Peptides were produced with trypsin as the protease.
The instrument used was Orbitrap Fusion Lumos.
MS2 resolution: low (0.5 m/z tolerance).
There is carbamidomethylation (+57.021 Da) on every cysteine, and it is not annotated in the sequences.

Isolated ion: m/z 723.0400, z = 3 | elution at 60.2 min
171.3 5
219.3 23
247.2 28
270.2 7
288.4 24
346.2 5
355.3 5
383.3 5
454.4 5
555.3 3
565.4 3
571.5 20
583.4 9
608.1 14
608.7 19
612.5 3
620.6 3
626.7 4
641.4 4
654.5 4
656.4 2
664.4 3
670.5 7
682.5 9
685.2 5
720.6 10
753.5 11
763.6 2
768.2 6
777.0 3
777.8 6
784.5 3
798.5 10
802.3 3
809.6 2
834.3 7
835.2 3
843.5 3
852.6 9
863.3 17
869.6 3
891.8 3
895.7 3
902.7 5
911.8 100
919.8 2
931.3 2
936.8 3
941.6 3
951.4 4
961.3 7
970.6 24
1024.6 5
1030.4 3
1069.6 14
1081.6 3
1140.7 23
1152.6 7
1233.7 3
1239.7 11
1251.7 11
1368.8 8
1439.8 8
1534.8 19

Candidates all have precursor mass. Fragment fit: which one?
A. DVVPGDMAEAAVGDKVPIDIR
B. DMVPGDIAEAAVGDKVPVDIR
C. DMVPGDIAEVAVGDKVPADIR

Candidate C.

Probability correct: 99%
Fragment matches:
- y18++, 911.8
- b2, 247.2
- y2, 288.4
- y9, 970.6
- y11, 1140.7
- a2, 219.3
- y17++, 863.3
- y10, 1069.6
- y18+++, 608.1
- y12, 1239.7
- y7, 798.5
- y14++, 720.6
- y14, 1439.8
- y13, 1368.8
- y19++, 961.3
- y2-H2O, 270.2
- y6, 670.5
- y18-H2O++, 902.7
- b3, 346.2
- y12++, 620.6
- y15++, 777.0